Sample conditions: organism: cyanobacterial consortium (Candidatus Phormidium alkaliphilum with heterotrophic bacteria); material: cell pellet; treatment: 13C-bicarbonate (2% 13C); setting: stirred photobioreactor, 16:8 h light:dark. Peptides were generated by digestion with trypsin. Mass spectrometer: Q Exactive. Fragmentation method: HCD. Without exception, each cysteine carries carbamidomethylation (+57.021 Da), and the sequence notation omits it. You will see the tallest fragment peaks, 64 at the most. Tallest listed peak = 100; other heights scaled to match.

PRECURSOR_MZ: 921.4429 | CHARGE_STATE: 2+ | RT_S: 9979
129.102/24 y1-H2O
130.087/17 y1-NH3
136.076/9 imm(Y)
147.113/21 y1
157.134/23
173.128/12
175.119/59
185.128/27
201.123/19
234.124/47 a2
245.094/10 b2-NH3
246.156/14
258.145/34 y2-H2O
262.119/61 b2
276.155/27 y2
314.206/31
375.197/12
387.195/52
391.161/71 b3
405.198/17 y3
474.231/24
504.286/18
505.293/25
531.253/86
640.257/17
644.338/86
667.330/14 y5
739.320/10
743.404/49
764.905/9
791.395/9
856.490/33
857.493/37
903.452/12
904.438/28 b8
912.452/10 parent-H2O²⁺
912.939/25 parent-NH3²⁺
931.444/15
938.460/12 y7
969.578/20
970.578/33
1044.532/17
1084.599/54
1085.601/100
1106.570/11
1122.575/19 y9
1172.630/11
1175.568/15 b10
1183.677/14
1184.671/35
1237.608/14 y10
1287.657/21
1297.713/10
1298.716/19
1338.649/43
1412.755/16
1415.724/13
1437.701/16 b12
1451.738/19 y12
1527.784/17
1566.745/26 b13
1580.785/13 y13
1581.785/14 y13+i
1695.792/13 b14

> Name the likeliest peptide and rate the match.
NFEITDAIRDYVEEK
How sure: high, 90%
Probable second peptide in the scan: LAEDNNVDLLVLGSPDR, 2+, precursor 920.48. Ions: 175.12 = y1, 185.13 = b2, 387.20 = y3, 474.23 = y4, 531.25 = y5, 644.34 = y6, 743.40 = y7, 856.49 = y8, 969.58 = y9, 1084.60 = y10, 1297.71 = y12